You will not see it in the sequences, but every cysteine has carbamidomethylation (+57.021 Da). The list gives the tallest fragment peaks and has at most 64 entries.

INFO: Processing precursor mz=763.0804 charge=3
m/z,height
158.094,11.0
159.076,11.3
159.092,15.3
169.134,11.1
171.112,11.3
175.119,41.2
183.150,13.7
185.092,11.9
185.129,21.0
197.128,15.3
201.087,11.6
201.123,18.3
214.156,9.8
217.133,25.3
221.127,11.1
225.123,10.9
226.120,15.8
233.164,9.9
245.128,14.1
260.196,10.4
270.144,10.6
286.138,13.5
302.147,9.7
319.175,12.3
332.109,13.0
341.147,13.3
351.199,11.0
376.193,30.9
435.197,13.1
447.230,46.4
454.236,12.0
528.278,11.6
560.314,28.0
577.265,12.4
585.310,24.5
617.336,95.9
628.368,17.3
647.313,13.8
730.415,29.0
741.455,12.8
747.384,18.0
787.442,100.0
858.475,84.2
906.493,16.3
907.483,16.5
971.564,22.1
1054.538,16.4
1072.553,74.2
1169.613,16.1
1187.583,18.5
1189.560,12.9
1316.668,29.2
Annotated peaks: y1 = 175.119, y3 = 319.175, y4 = 376.193, y5 = 447.230, y6 = 560.314, y7 = 617.336, y8 = 730.415, y9 = 787.442, y10 = 858.475, y11 = 971.564, b6 = 628.368, b7 = 741.455, b10 = 1072.553, b11 = 1169.613, b11++ = 585.310, b12 = 1316.668, y1-NH3 = 158.094, y2-NH3 = 245.128, y3-NH3 = 302.147, b10-H2O = 1054.538, GL internal = 171.112, LA internal = 185.129, TV internal = 201.123, TDD internal = 332.109
Top hit: KLADTVLTDDPFLAGLGLAGGSR
Confidence in the match: 99%
Mods: none
Matched intensity: 67%
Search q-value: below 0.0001
Taxon: Cupriavidus metallidurans

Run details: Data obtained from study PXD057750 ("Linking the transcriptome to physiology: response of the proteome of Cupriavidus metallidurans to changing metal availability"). The sample was prepared from Cupriavidus metallidurans CH34. Sample conditions: medium: Tris-buffered mineral salt medium with sodium gluconate. Proteolysis was carried out with trypsin. MS2 spectra: HCD, acquired on Orbitrap Exploris 480.